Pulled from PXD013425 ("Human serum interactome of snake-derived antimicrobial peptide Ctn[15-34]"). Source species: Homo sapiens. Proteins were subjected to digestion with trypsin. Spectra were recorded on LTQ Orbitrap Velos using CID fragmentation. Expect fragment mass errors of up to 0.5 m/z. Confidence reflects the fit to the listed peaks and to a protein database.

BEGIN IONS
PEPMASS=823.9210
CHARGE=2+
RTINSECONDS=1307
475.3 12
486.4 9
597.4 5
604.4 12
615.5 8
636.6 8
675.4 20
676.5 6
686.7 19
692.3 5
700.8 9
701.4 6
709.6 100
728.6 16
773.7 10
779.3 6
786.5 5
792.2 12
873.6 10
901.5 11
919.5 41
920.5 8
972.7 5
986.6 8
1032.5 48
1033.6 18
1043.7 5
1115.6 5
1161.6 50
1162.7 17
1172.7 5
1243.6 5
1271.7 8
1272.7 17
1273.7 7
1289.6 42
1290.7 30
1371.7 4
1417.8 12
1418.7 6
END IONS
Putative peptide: TKKQELS(fo)EAEQATR [0.90]
Mods: formylation on S7; Elemental formula: C67H115N21O27; Theoretical neutral mass: 1645.8271 Da; Precursor error: +0.2 ppm; Matched intensity: 87%; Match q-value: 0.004; Species: Homo sapiens
Fragment matches: y4 475.3 | b4 486.4 | b5-H2O 597.4 | y5 604.4 | b5 615.5 | y6 675.4 | y6 M+1 676.5 | b12++ 686.7 | y12++ 709.6 | b6 728.6 | y13++ 773.7 | y7-H2O 786.5 | y8-H2O 901.5 | y8 919.5 | y8 M+1 920.5 | b8 972.7 | y9 1032.5 | y9 M+1 1033.6 | b9 1043.7 | y10 1161.6 | y10 M+1 1162.7 | b10 1172.7 | y11-H2O 1271.7 | a11 or y11-NH3 1272.7 | y11 1289.6 | y11 M+1 1290.7 | b12 1371.7 | y12 1417.8 | y12 M+1 1418.7